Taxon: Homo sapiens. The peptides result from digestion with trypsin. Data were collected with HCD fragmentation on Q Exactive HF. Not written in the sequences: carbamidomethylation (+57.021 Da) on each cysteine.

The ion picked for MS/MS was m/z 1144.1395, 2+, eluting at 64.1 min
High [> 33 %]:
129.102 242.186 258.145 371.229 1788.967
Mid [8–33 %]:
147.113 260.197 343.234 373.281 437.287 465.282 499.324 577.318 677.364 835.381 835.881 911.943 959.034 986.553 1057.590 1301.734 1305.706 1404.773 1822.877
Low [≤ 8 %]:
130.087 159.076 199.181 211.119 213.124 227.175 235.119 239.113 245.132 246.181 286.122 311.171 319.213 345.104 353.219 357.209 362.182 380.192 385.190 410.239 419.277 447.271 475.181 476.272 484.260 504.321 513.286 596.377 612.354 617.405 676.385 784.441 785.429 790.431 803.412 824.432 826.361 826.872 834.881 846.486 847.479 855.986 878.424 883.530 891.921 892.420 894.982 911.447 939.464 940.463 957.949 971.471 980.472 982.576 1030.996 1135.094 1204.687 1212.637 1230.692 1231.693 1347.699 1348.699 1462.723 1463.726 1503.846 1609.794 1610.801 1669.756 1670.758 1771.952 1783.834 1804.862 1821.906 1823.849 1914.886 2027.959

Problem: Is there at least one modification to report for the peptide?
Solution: No, nothing to report.

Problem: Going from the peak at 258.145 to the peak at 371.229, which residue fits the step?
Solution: Gap 113.084: leucine or isoleucine (L/I), residue mass 113.084.

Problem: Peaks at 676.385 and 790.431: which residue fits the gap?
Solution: The observed gap, 114.046, agrees with the residue mass of asparagine (N), 114.043.

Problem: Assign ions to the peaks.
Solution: 147.113 is y1+; 246.181 is y2+; 476.272 is y4+; 577.318 is y5+; 676.385 is y6+; 790.431 is y7+; 986.553 is y9+; 1057.590 is y10+; 1305.706 is y12+; 1404.773 is y13+; 1503.846 is y14+; 1788.967 is y17+; 894.982 is y17++; 959.034 is y18++; 159.076 is b2+; 258.145 is b3+; 371.229 is b4+; 499.324 is b5+; 596.377 is b6+; 784.441 is b8+; 982.576 is b10+; 1230.692 is b12+; 1301.734 is b13+; 855.986 is b17++; 129.102 is y1-H2O+; 130.087 is y1-NH3+; 353.219 is b4-H2O+; 847.479 is b17-NH3++; 343.234 is a4+; 242.186 is LK internal; 286.122 is PGM internal; 311.171 is PVN internal; 385.190 is PGMV internal; 410.239 is PVNV internal; 484.260 is PGMVV internal; 1231.693 is b12+ isotope

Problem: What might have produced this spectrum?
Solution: TGVLKPGMVVTFAPVNVTTEVK
Estimated confidence: very high, 99%

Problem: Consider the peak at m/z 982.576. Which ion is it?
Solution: m/z 982.576 is assigned as b10+, that is, the first 10 residues (TGVLKPGMVV), charge 1+.

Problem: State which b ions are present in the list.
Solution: b2, b3, b4, b5, b6, b8, b10, b12, b13 and b17.

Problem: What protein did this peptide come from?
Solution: Elongation factor 1-alpha 1 (EEF1A1, P68104), residues 269 to 290; the same sequence is also encoded elsewhere (other genes: 1).